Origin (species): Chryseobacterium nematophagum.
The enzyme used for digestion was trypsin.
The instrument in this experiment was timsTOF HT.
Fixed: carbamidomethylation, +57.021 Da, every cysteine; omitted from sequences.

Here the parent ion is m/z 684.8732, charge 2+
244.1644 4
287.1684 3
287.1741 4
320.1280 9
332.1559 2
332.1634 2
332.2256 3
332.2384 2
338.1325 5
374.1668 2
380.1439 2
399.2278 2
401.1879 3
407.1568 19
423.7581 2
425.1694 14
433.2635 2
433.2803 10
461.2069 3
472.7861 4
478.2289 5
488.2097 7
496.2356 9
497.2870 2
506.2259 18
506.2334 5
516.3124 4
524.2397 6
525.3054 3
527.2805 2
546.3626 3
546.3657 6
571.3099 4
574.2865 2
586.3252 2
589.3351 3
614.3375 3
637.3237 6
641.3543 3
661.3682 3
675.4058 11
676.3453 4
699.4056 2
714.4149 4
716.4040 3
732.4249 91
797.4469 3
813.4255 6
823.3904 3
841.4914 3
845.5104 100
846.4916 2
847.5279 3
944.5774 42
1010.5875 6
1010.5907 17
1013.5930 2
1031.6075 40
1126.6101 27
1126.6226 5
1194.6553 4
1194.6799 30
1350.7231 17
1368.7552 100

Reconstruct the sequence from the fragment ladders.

Precursor m/z 684.8732, charge 2+, neutral mass 1367.732 Da.

y ladder from the C-terminus, baseline water + proton = 19.018:
y? 332.2256: +313.2078 = a gap of unknown composition
y? 433.2803: +101.0547 = T
y? 546.3626: +113.0823 = L/I
y? 675.4058: +129.0432 = E
y? 732.4249: +57.0191 = G
y? 845.5104: +113.0855 = L/I
y? 944.5774: +99.0670 = V
y? 1031.6075: +87.0301 = S
y? 1194.6799: +163.0724 = Y
From the end of the y ladder to the whole peptide (MH+): 174.06 = possibly S + S

b ions: N-terminus first, starting mass one proton (1.007):
b? 338.1325: +337.1252 = a gap of unknown composition
b? 425.1694: +87.0369 = S
b? 524.2397: +99.0703 = V
b? 637.3237: +113.0840 = L/I
b? 823.3904: +186.0667 = a gap that fits W, or A + D, or E + G (order open)

From these steps alone: <gap 174.06>YSVLGELT<gap 313.2078>. L stands for leucine or isoleucine, which have the same mass.

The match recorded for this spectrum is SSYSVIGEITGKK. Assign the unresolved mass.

Gap 174.06 -> SS (174.064)
Gap 313.2078 -> GKK (313.211)
Total: 1367.730 Da calculated, 1367.732 Da from the precursor.

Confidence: 0.99
Peak annotations: {"287.1741": "int. TGK", "320.1280": "b3-H2O", "332.2256": "y3", "338.1325": "b3", "399.2278": "int. VIGE", "407.1568": "b4-H2O", "425.1694": "b4", "433.2803": "y4", "472.7861": "y9++", "506.2259": "b5-H2O", "516.3124": "y10++", "524.2397": "b5", "546.3626": "y5", "589.3351": "y11-NH3++", "637.3237": "b6", "641.3543": "y12++", "675.4058": "y6", "714.4149": "y7-H2O", "732.4249": "y7", "823.3904": "b8", "845.5104": "y8", "944.5774": "y9", "1013.5930": "y10-H2O", "1031.6075": "y10", "1194.6799": "y11"}